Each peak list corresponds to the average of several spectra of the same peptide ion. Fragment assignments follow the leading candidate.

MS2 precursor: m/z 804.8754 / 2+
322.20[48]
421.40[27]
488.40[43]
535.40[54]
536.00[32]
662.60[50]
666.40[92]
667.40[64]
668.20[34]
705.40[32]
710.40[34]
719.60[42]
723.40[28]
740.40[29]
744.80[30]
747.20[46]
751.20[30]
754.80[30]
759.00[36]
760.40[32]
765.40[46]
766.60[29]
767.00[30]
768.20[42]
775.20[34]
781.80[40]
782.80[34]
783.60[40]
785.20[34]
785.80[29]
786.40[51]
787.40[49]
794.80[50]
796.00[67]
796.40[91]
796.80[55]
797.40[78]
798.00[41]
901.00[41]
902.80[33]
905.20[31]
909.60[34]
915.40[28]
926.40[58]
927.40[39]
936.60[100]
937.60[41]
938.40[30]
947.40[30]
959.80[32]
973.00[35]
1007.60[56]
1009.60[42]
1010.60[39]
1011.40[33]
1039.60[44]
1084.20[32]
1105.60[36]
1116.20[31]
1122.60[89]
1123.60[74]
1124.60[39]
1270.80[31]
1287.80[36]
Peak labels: 322.20 y2 +FR | 421.40 y3 +V | 535.40 y4 +N | 666.40 y5 +M | 765.40 y6 +V | 936.60 y8 +GN | 1007.60 y9 +A | 1122.60 y10 +D | 719.60 y13^2 +TDV | 915.40 a10 | 796.00 prec-H2O^2 | 766.60 y6+i | 937.60 y8+i | 1123.60 y10+i
ID: NGTDVDAGNVMNVFR
Confidence in the match: 99%
Also possible: none
Modifications: none | Chemical formula: C66H105N21O24S | Theoretical neutral mass: 1607.7362 Da | Backbone bonds with an ion: 9 of 14 | Order not shown by the fragments: N1-G2, T3-V5, G8-N9, F14-R15

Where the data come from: Sample origin: Danio rerio. Which fragmentation method? CID. MS2 resolution: low (0.5 m/z tolerance).